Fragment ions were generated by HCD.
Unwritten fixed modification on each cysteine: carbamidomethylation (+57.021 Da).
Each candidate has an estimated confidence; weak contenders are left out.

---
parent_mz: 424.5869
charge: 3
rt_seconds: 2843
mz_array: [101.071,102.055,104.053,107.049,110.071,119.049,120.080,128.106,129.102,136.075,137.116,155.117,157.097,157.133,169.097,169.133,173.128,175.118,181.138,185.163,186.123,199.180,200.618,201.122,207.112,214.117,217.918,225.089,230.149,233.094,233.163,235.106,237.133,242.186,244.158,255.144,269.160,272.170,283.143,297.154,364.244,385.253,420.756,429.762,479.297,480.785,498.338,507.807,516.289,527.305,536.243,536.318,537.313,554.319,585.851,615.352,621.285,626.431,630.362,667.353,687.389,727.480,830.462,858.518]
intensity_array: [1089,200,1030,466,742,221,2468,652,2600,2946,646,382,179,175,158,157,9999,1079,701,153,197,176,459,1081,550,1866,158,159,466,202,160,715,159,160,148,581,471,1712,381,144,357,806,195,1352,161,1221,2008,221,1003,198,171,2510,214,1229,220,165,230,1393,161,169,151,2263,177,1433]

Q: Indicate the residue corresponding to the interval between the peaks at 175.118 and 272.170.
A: The interval measures 97.052 and matches proline (P), residue mass 97.053.

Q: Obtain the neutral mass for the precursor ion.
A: Applying (m/z − 1.00728) × 3 yields 1270.739 Da.

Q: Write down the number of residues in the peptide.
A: Peptide length = 12 residues.

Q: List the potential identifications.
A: TVGGVMTKLIPR (99%)

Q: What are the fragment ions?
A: 104.053 -> M immonium; 129.102 -> internal VG-CO; 157.097 -> internal VG; 173.128 -> a(2); 175.118 -> y(1); 201.122 -> b(2); 214.117 -> internal VGG; 230.149 -> a(3); 233.094 -> internal MT; 242.186 -> internal KL; 255.144 -> y(2)-NH3; 272.170 -> y(2); 297.154 -> b(4)-H2O; 364.244 -> y(6)²⁺; 385.253 -> y(3); 420.756 -> y(7)-H2O²⁺; 429.762 -> y(7)²⁺; 479.297 -> y(8)²⁺; 498.338 -> y(4); 507.807 -> y(9)²⁺; 536.318 -> y(10)²⁺; 585.851 -> y(11)²⁺; 626.431 -> y(5); 727.480 -> y(6); 858.518 -> y(7)

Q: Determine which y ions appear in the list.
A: y1, y2, y3, y4, y5, y6, y7, y8, y9, y10 and y11.

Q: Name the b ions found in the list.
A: b2.

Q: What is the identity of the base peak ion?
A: What appears at m/z 173.128 is a(2), namely the first 2 residues (TV), charge 1+, minus CO.

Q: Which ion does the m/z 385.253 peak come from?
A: m/z 385.253 is y(3): the last 3 residues (IPR), charge 1+.